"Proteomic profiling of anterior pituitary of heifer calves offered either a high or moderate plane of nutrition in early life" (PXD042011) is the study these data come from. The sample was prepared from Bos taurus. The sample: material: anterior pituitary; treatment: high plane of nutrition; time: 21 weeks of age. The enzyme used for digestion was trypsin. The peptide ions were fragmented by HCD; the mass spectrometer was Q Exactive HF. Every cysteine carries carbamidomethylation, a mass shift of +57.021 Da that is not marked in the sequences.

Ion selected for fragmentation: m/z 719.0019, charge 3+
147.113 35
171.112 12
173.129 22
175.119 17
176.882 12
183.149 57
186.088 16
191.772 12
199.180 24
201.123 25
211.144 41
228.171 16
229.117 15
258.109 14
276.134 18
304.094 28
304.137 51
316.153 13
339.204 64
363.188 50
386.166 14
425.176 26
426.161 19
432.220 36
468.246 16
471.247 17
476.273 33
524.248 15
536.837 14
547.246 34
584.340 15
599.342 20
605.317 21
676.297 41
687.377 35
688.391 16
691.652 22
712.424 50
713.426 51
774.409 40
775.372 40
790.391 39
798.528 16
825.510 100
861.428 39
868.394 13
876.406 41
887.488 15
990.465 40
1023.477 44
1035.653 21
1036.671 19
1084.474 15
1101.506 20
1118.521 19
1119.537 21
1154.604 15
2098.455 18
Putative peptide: EGANAVSDIFQFTVEDGGGNK 0.90
Modifications: none | Error: -1.2 ppm | Intensity explained: 20% | Bonds covered: 7 of 20 | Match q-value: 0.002 | Stretches of unproven order: E1-A3, N4-Q11, T13-V14, G17-N20
Annotated peaks: 147.11 is y_1 | 258.11 is b_3 | 316.15 is internal SDI | 425.18 is b_5-H2O | 426.16 is b_5-NH3 | 432.22 is y_5 | 524.25 is b_6-H2O | 547.25 is y_6 | 676.30 is y_7 | 876.41 is y_9 | 1023.48 is y_10
Likely co-fragmented peptide: KLELDILPLQEANAELSEK (3+, m/z 718.39): 363.19 is y_3 | 476.27 is y_4 | 599.34 is b_5 | 605.32 is y_5 | 712.42 is b_6 | 790.39 is y_7 | 825.51 is b_7 | 861.43 is y_8 | 1035.65 is b_9